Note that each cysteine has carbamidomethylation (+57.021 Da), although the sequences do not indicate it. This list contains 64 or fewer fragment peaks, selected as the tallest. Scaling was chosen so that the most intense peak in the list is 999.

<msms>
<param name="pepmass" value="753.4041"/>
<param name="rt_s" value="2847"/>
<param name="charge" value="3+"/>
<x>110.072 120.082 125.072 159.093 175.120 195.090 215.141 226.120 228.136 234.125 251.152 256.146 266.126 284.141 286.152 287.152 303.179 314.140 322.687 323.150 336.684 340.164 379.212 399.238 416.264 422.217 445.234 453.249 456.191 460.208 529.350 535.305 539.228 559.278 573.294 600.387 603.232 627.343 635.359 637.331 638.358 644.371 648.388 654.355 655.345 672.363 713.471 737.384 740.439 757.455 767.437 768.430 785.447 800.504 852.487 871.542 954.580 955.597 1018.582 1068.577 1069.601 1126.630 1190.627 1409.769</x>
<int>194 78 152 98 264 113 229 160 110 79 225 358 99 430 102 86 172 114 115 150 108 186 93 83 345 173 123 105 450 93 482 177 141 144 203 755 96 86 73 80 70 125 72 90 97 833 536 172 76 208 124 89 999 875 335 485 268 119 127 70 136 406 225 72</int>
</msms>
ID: IHGHQVIPWGDM[Oxidation]ASLALLQR (confidence 99%)
Chemical formula: C101H160N30O27S | Precursor error: +5.1 ppm | Bond coverage: 15 of 19 | Protein: Vacuolar protein sorting-associated protein 29 (VPS29, Q9UBQ0) | Residues: 85-104 | Precursor neutral mass: 2257.190 Da | Order taken from the database: I1-H2, G3-H4, P8-W9, G10-D11
Marked peaks:
b7	785.447
y7	800.504
b6	672.363
y5	600.387
y6	713.471
y8	871.542
y4	529.350
int(PWGD)	456.191
int(PW)	284.141
y11-64	1126.630
int(PW-28)	256.146
y3	416.264
y9-64	954.580
y1	175.120
b2	251.152
y11	1190.627
a7	757.455
b5	573.294
imm(H)	110.072
int(GHQV)	422.217
y2	303.179
y13^2+	737.384
int(GHQ)	323.150
y10-64	1069.601
y9	1018.582
a6	644.371
b7-18	767.437
b4	445.234
int(HG)	195.090
int(QV)	228.136
b6^2+	336.684
y2-17	286.152
int(HQ)	266.126
imm(W)	159.093
int(PWGDM[Oxidation])	603.232
int(HGHQ)	460.208
b6-18	654.355
b5^2+	287.152
y3-17	399.238
y13-64	1409.769
b9	1068.577

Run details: Source species: Homo sapiens. Fragmentation technique: HCD.